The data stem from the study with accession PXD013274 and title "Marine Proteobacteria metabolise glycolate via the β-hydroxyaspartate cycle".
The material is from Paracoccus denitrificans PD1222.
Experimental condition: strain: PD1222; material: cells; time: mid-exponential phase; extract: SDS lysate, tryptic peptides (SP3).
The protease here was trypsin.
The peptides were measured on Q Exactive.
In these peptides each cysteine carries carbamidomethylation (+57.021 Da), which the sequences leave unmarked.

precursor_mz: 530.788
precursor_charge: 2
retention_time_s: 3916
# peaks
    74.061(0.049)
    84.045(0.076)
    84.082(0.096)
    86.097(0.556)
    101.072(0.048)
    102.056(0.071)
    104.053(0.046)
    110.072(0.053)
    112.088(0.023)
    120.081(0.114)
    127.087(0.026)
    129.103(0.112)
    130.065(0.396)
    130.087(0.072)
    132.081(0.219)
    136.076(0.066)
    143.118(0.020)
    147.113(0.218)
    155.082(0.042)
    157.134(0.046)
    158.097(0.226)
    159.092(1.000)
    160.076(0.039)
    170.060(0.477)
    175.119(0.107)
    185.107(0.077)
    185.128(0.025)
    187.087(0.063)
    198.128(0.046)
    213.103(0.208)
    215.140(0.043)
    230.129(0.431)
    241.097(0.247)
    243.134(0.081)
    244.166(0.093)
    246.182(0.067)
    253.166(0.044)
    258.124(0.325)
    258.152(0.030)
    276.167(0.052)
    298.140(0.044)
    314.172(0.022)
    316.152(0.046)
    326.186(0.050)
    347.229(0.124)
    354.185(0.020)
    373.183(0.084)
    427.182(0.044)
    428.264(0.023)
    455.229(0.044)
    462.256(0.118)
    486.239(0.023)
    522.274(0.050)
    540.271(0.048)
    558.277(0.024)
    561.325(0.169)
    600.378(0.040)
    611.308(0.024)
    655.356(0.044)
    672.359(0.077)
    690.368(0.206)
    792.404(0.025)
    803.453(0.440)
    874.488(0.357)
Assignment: WALEVDTVK
Confidence in the match: confident, 99%
Alternatives: none found
Molecular formula: C49H77N11O15; Monoisotopic mass: 1059.5601 Da; Intensity explained: 60%; Cleavages seen: 8 of 8; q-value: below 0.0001; Protein match: Uncharacterized protein (Pden_2190, A1B438); Species: Paracoccus denitrificans; Measured neutral mass: 1059.561 Da; Stretches of unproven order: none
Annotated peaks: 147.113 y1+ +K | 246.182 y2+ +V | 347.229 y3+ +T | 462.256 y4+ +D | 561.325 y5+ +V | 690.368 y6+ +E | 803.453 y7+ +L | 874.488 y8+ +A | 258.124 b2+ +WA | 129.103 y1-H2O+ | 130.087 y1-NH3+ | 672.359 y6-H2O+ | 230.129 a2+ | 522.274 p-NH3++ | 157.134 internal AL-CO | 185.128 internal AL | 215.140 internal LE-CO | 243.134 internal LE | 298.140 internal VDT-H2O | 314.172 internal ALE | 316.152 internal VDT | 74.061 immonium T | 84.045 immonium E-H2O | 84.082 immonium K-NH3 | 86.097 immonium L/I | 102.056 immonium E | 159.092 immonium W